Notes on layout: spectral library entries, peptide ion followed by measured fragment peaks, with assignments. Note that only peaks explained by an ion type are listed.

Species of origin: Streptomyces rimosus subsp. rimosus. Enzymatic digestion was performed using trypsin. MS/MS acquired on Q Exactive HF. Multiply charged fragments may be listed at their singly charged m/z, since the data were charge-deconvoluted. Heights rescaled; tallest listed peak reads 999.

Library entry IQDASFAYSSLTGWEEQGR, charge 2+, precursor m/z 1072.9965
175.119: I = 102 = y1
225.124: I = 57 = b2-NH3
232.141: I = 100 = y2
235.109: I = 28 = int(SF)
242.150: I = 182 = b2
244.093: I = 112 = int(QD)
256.094: I = 28 = int(DAS-H2O)
274.103: I = 44 = int(DAS)
288.136: I = 33 = int(ASF-H2O)
306.145: I = 42 = int(ASF)
315.130: I = 102 = int(QDA)
340.153: I = 21 = b3-NH3
357.177: I = 229 = b3
360.199: I = 136 = y3
377.184: I = 38 = int(ASFA)
400.221: I = 34 = a4
402.165: I = 31 = int(QDAS)
421.175: I = 33 = int(DASF)
428.216: I = 59 = b4
489.244: I = 149 = y4
618.286: I = 155 = y5
644.308: I = 39 = b6-H2O
662.317: I = 26 = b6
804.366: I = 95 = y6
861.387: I = 390 = y7
962.435: I = 444 = y8
1075.520: I = 175 = y9
1162.552: I = 361 = y10
1249.584: I = 825 = y11
1412.646: I = 999 = y12
1483.684: I = 871 = y13
1630.758: I = 220 = y14
1717.787: I = 462 = y15
1788.810: I = 125 = y16
1903.855: I = 425 = y17
How sure: 99%

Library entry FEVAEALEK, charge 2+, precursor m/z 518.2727
72.082: I = 399 = immonium V
84.045: I = 62 = immonium E-H2O
84.082: I = 85 = immonium K-NH3
86.097: I = 999 = immonium L/I
102.055: I = 91 = immonium E
120.081: I = 808 = immonium F
129.103: I = 183 = y1-H2O
130.087: I = 110 = y1-NH3
143.118: I = 350 = int(VA-CO)
147.113: I = 199 = y1
171.113: I = 222 = int(VA)
173.092: I = 46 = int(AE-CO)
185.128: I = 30 = int(AL)
201.087: I = 56 = int(AE)
201.124: I = 53 = int(EV-CO)
229.119: I = 36 = int(EV)
243.135: I = 28 = int(LE)
249.124: I = 415 = a2
258.145: I = 51 = y2-H2O
272.125: I = 56 = int(AEA)
276.156: I = 61 = y2
277.119: I = 278 = b2
300.157: I = 31 = int(EVA)
371.191: I = 57 = int(VAEA)
389.238: I = 40 = y3
460.280: I = 84 = y4
589.323: I = 40 = y5
660.357: I = 143 = y6
759.426: I = 267 = y7
888.466: I = 70 = y8
How sure: 99%